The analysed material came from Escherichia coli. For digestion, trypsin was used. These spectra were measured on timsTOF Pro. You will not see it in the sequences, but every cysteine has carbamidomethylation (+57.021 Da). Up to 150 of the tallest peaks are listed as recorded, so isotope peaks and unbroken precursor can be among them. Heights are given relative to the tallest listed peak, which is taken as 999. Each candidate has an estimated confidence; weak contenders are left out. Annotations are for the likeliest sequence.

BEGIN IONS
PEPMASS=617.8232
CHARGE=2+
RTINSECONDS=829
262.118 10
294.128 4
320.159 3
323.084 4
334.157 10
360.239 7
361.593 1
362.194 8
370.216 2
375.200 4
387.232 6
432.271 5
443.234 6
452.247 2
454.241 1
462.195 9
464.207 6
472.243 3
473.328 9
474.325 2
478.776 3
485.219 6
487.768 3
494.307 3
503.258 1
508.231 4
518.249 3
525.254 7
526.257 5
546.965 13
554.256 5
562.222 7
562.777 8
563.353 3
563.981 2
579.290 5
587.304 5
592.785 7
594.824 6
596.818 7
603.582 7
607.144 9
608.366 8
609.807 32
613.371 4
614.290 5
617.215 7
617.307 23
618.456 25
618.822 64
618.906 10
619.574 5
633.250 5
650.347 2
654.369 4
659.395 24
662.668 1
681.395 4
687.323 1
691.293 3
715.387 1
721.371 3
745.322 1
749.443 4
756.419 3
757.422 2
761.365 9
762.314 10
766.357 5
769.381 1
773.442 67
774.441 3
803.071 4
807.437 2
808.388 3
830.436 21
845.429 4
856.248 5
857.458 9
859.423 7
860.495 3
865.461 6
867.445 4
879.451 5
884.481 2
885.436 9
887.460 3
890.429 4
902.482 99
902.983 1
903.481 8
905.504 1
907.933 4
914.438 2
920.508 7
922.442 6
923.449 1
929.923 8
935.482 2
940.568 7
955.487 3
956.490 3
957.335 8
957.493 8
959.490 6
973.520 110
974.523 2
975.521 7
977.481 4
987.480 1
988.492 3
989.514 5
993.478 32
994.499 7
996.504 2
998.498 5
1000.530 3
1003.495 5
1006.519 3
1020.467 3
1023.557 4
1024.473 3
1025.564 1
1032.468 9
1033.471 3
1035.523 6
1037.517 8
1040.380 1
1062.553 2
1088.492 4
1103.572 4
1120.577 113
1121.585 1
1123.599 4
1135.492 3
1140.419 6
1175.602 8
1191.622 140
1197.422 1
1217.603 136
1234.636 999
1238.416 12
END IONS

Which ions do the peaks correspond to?
m/z 360.239: y3 +GKR
m/z 659.395: y5 +WL
m/z 773.442: y6 +N
m/z 902.482: y7 +E
m/z 973.520: y8 +A
m/z 1120.577: y9 +F
m/z 262.118: b2 +[Carbamyl]-AF
m/z 462.195: b4 +AE
m/z 762.314: b6 +NW
m/z 756.419: y6-NH3
m/z 884.481: y7-H2O
m/z 443.234: y7-NH3++
m/z 1103.572: y9-NH3
m/z 1234.636: prec
m/z 757.422: y6-NH3 13C
m/z 774.441: y6 13C
m/z 903.481: y7 13C
m/z 974.523: y8 13C
m/z 1121.585: y9 13C

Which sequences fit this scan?
[Carbamyl]-AFAENWLGKR, 85%

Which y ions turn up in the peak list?
y3, y5, y6, y7, y8 and y9.

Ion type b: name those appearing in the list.
b2, b4 and b6.

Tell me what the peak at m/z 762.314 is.
m/z: 762.314 | Ion: b6 | Description: the first 6 residues (AFAENW), charge 1+